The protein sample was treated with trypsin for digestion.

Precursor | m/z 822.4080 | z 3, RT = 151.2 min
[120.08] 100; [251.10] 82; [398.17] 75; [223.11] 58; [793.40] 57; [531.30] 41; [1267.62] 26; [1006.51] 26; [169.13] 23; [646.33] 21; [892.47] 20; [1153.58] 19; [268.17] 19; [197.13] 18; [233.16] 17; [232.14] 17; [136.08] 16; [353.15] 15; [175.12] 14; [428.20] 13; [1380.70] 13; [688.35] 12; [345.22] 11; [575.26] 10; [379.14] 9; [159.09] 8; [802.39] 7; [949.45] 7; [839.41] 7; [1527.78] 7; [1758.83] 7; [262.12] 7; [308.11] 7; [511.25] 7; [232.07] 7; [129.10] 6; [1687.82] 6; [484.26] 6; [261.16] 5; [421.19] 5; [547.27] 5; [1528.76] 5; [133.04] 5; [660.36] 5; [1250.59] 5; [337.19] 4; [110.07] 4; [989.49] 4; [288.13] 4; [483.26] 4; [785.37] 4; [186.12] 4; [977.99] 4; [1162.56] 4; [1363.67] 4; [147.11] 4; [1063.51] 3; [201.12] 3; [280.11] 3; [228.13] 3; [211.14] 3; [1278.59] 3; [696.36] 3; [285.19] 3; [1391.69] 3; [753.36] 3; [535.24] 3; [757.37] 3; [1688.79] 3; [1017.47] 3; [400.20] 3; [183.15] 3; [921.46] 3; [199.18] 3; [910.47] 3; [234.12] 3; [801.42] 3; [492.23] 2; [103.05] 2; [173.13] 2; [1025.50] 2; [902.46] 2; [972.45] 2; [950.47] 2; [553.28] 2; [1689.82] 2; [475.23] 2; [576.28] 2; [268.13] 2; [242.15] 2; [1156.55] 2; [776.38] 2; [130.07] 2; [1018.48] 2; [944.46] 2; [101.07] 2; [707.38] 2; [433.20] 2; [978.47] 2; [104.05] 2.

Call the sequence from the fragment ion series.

For the precursor at m/z 822.4080 in charge state 3+, the neutral mass is 2464.202 Da.

y series (read from the C-terminus; start 19.018, water plus a proton):
y1 175.12: +156.10 = R
y2 232.14: +57.02 = G
y3 345.22: +113.08 = L/I
y4 531.30: +186.08 = W
y5 646.33: +115.03 = D
y6 793.40: +147.07 = F
y7 892.47: +99.07 = V
y8 1006.51: +114.04 = N
y9 1153.58: +147.07 = F
y10 1267.62: +114.04 = N
y11 1380.70: +113.08 = L/I
y12 1527.78: +147.08 = F
y14 1758.83: +231.05 = a gap, perhaps A + C(+57.02)
Gap between the last y ion and the whole peptide (MH+): 706.38 = a gap, not read here

b fragments, read from the N-terminus, starting with one proton (1.007):
b2 251.10: +250.09 = a gap, perhaps S + Y
b3 398.17: +147.07 = F
b4 511.25: +113.08 = L/I
b6 707.38: +196.13 = a gap, perhaps P + V

That gives <gap 250.09>FL<gap 196.13><gap 231.05>FLNFNVFDWLGR; these steps do not settle the rest. L = Leu or Ile.

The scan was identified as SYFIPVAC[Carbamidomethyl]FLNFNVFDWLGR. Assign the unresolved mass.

SY accounts for the 250.09 gap (calc. 250.095).
PV accounts for the 196.13 gap (calc. 196.121).
AC[Carbamidomethyl] accounts for the 231.05 gap (calc. 231.068).
Whole peptide: calculated 2464.204 Da, measured 2464.202.

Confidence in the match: high
Interpreted peaks: {"immonium F": 120.08, "b2": 251.10, "b3": 398.17, "a2": 223.11, "y6": 793.40, "y4": 531.30, "y10": 1267.62, "y8": 1006.51, "int. PV-CO": 169.13, "y5": 646.33, "y7": 892.47, "y9": 1153.58, "int. PVA": 268.17, "int. PV": 197.13, "int. FI-CO": 233.16, "y2": 232.14, "immonium Y": 136.08, "y1": 175.12, "int. PVAC[Carbamidomethyl]": 428.20, "y11": 1380.70, "int. PVAC[Carbamidomethyl]FL": 688.35, "y3": 345.22, "int. AC[Carbamidomethyl]F": 379.14, "immonium W": 159.09, "y12": 1527.78, "y14": 1758.83, "int. NF": 262.12, "int. C[Carbamidomethyl]F": 308.11, "b4": 511.25, "int. AC[Carbamidomethyl]": 232.07, "int. FI": 261.16, "int. C[Carbamidomethyl]FL": 421.19, "immonium C(cam)": 133.04, "y10-NH3": 1250.59, "y8-NH3": 989.49, "a4": 483.26, "y16 2+": 977.99, "y11-NH3": 1363.67, "int. C[Carbamidomethyl]F-CO": 280.11, "int. LN": 228.13, "int. IP": 211.14, "int. IP-CO": 183.15, "int. NF-CO": 234.12, "int. AC[Carbamidomethyl]FL": 492.23, "int. NFNV": 475.23, "y6-NH3": 776.38, "b6": 707.38}